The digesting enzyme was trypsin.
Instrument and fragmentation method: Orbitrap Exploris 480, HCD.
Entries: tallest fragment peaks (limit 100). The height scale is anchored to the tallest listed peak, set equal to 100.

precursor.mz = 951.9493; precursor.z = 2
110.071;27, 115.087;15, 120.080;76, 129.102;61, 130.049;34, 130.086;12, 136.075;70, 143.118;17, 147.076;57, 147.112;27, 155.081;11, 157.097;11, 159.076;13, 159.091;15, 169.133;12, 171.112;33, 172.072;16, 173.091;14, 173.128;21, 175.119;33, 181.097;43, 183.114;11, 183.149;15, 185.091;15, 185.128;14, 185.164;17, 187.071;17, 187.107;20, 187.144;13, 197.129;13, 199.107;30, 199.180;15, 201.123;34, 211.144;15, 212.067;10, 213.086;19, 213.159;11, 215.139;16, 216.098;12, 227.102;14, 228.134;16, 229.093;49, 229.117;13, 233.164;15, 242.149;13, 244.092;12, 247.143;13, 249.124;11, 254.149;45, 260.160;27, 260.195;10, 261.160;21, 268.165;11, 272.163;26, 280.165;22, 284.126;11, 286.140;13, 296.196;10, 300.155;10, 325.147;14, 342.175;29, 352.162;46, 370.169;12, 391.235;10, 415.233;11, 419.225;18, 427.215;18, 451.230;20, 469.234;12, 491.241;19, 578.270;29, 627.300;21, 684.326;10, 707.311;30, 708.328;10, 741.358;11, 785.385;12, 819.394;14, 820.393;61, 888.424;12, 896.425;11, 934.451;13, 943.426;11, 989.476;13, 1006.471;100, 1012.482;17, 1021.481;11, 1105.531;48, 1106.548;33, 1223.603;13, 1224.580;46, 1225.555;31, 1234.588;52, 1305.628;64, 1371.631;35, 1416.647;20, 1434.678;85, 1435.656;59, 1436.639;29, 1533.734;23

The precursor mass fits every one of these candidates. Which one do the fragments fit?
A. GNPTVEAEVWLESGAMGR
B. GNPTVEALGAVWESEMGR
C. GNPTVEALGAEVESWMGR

Best fit: A
b and y ion matches: 14 for A, 8 for B and 8 for C.

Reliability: confident
Ion assignments: y9+ 1006.471, y13+ 1434.678, y12+ 1305.628, y8+ 820.393, y11+ 1234.588, y10+ 1105.531, b4-H2O+ 352.162, y1+ 175.119, y7+ 707.311, a4+ 342.175, y6+ 578.270, y14+ 1533.734, internal PTVEAE 627.300, y13-H2O+ 1416.647, b5-H2O+ 451.230, y5+ 491.241, internal PTVE 427.215, b2+ 172.072, imm(W) 159.091, b4+ 370.169, b5+ 469.234, internal SGA 216.098, precursor-NH3++ 943.426, internal VEA 300.155